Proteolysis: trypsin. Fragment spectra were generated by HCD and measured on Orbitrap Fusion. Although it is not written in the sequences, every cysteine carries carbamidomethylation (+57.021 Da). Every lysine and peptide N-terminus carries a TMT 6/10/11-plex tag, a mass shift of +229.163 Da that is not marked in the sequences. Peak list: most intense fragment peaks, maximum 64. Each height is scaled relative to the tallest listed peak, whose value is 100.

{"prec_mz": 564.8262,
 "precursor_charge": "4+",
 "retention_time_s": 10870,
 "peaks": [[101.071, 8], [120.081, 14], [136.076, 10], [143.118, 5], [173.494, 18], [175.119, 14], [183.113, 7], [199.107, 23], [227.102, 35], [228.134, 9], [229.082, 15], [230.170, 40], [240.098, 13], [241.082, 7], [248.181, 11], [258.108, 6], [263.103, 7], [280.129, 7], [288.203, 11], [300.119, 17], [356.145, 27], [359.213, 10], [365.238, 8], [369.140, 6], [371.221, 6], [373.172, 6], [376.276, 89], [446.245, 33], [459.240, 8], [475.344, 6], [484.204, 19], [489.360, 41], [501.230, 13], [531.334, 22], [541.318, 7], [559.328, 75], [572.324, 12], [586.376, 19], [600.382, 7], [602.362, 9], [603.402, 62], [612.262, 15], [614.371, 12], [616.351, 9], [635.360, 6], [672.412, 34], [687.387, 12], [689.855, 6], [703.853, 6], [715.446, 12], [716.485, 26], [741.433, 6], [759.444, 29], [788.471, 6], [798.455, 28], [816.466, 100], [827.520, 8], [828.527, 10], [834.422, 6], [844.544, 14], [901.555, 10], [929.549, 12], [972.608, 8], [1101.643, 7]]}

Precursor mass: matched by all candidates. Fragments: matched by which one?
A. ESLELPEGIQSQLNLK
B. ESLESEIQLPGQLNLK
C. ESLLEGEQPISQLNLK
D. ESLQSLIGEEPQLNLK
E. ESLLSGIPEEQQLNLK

E.

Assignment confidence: 99%
Fragment matches: 376.276 is y1, 489.360 is y2, 603.402 is y3, 716.485 is y4, 844.544 is y5, 972.608 is y6, 1101.643 is y7, 359.213 is b1, 446.245 is b2, 559.328 is b3, 672.412 is b4, 759.444 is b5, 816.466 is b6, 929.549 is b7, 586.376 is y3-NH3, 827.520 is y5-NH3, 541.318 is b3-H2O, 741.433 is b5-H2O, 798.455 is b6-H2O, 531.334 is a3, 788.471 is a6, 901.555 is a7, 199.107 is int. PE-CO, 227.102 is int. PE, 228.134 is int. LN, 240.098 is int. EQ-H2O, 258.108 is int. EQ, 356.145 is int. PEE, 484.204 is int. PEEQ, 612.262 is int. PEEQQ, 101.071 is imm Q, 230.170 is tag ion